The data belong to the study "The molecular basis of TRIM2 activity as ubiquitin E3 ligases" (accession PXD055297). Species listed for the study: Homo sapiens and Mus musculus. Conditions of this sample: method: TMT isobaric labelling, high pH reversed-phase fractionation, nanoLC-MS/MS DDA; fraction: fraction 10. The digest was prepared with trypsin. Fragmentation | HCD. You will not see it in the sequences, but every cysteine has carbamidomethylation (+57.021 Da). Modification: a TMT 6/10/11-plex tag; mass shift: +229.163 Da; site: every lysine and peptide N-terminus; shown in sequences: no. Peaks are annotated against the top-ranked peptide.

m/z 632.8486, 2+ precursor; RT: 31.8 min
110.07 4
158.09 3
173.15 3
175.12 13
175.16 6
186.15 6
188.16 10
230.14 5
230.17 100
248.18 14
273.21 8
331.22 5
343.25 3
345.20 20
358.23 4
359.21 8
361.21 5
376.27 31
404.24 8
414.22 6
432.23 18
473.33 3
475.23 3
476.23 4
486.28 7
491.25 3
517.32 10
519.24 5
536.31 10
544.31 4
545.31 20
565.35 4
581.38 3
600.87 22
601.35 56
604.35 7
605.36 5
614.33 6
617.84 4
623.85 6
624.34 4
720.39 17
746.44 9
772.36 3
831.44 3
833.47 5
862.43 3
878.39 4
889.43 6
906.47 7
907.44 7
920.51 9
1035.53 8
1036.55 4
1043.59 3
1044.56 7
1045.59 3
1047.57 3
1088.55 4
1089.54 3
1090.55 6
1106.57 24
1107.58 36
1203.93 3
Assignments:
- intact tag, 230.17
- y(1), 376.27
- b(1), 345.20
- b(3), 545.31
- b(2), 432.23
- y(4), 720.39
- y(2), 536.31
- a(3), 517.32
- y(6), 920.51
- a(2), 404.24
- b(6), 889.43
- b(4)-H2O, 614.33
- b(2)-H2O, 414.22
- y(5), 833.47
- precursor-NH3²⁺, 624.34
Hits:
  DSLSPCK 95%
Mods: only the fixed ones | Calculated monoisotopic mass: 1263.6899 Da | Mass error: -5.7 ppm | Explained intensity: 42% | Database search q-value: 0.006 | Species: Mus musculus | Neutral mass: 1263.683 Da